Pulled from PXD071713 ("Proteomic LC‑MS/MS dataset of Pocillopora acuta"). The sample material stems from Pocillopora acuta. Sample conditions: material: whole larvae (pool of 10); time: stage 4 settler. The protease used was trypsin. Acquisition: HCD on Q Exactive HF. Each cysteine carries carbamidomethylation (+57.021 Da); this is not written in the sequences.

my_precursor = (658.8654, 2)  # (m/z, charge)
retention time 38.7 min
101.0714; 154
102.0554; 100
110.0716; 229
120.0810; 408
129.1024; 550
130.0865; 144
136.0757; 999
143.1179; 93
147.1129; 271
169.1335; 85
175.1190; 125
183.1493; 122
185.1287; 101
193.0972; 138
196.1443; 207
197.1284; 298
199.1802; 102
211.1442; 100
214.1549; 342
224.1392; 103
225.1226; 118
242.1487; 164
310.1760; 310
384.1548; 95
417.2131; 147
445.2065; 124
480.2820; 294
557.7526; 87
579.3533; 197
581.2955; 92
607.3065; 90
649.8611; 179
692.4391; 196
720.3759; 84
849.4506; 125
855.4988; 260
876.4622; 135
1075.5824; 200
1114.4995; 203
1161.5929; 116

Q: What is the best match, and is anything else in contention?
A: QLGYYLVGIYK
Confidence: confident

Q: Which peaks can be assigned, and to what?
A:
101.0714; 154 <a1>
102.0554; 100 <?>
110.0716; 229 <?>
120.0810; 408 <?>
129.1024; 550 <y1-H2O>
130.0865; 144 <y1-NH3>
136.0757; 999 <Y immonium>
143.1179; 93 <?>
147.1129; 271 <y1>
169.1335; 85 <?>
175.1190; 125 <?>
183.1493; 122 <?>
185.1287; 101 <?>
193.0972; 138 <?>
196.1443; 207 <?>
197.1284; 298 <?>
199.1802; 102 <?>
211.1442; 100 <?>
214.1549; 342 <a2>
224.1392; 103 <b2-H2O>
225.1226; 118 <b2-NH3>
242.1487; 164 <b2>
310.1760; 310 <y2>
384.1548; 95 <internal-GYY>
417.2131; 147 <?>
445.2065; 124 <b4-NH3>
480.2820; 294 <y4>
557.7526; 87 <?>
579.3533; 197 <y5>
581.2955; 92 <?>
607.3065; 90 <?>
649.8611; 179 <p-H2O(2+)>
692.4391; 196 <y6>
720.3759; 84 <b6-H2O>
849.4506; 125 <?>
855.4988; 260 <y7>
876.4622; 135 <b8-H2O>
1075.5824; 200 <y9>
1114.4995; 203 <?>
1161.5929; 116 <?>

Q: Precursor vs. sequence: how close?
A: The theoretical m/z is 658.8661, which gives an error of -1.0 ppm.